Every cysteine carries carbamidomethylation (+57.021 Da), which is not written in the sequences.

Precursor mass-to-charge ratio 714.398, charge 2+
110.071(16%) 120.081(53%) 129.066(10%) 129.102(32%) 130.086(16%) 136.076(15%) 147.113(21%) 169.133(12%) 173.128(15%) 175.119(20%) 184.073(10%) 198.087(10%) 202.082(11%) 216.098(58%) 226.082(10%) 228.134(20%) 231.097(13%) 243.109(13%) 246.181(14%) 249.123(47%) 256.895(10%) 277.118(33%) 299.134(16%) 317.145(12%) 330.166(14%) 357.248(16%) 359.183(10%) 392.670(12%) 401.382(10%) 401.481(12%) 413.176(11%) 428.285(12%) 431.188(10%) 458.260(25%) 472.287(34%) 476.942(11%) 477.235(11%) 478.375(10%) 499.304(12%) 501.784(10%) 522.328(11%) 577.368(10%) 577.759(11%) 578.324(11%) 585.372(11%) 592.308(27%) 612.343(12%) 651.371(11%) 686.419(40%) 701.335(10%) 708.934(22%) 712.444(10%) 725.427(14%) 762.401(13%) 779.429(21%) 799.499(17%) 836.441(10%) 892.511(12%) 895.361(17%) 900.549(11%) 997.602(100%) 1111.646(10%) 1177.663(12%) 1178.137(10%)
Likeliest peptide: TNTNPTITLPSLR, probability 0.99
Mods: none; Formula: C61H106N18O21; Share of listed intensity explained: 33%; Backbone bonds with an ion: 9 of 12; From protein: Zinc finger, MYND-type (A0A0F7SFT9); Protein's organism: Phaffia rhodozyma; Observed mass: 1426.781 Da; Order not fixed by the main ion series: T1-N2, P10-L12
Labelled peaks: 997.60 = y9 | 216.10 = b2 | 686.42 = y6 | 472.29 = y4 | 175.12 = y1 | 799.50 = y7 | 299.13 = b3-H2O | 317.15 = b3 | 499.30 = y9 2+ | 585.37 = y5 | 413.18 = b4-H2O | 900.55 = y8 | 1111.65 = y10 | 198.09 = b2-H2O | 431.19 = b4

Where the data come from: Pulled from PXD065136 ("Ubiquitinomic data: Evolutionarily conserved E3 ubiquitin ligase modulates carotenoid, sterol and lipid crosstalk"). Sample origin: Phaffia rhodozyma. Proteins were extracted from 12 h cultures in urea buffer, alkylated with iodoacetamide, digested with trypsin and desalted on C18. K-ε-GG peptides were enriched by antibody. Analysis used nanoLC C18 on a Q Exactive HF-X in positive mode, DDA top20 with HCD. The digesting enzyme was trypsin. The fragmentation method was HCD, and the measurements were made on Q Exactive HF-X.